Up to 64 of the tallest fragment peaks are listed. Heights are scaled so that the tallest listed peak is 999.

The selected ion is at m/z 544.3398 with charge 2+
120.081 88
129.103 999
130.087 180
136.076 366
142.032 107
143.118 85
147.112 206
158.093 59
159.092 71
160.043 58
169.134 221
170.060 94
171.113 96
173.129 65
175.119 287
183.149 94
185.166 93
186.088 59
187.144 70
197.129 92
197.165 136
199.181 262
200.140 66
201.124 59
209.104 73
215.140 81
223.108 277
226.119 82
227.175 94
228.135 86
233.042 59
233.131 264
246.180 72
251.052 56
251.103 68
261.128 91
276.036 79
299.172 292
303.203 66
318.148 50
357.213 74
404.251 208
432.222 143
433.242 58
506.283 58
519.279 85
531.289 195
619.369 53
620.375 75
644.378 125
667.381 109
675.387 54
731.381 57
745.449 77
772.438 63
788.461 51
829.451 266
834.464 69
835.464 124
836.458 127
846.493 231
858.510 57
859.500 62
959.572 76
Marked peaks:
129.103	y1-H2O
130.087	y1-NH3
147.112	y1
246.180	y2
303.203	y3
404.251	y4
519.279	y5
745.449	y7
829.451	y8-NH3
846.493	y8
959.572	y9
Proposed sequence: KITLIDTGVK (99%)
Elemental formula: C49H90N12O15
Error: +0.2 ppm
Bond coverage: 8 of 9
Residues the ladder does not order: none

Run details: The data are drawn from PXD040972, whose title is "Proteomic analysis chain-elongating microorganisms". Proteolysis: trypsin. Instrument: Q Exactive; fragmentation: HCD.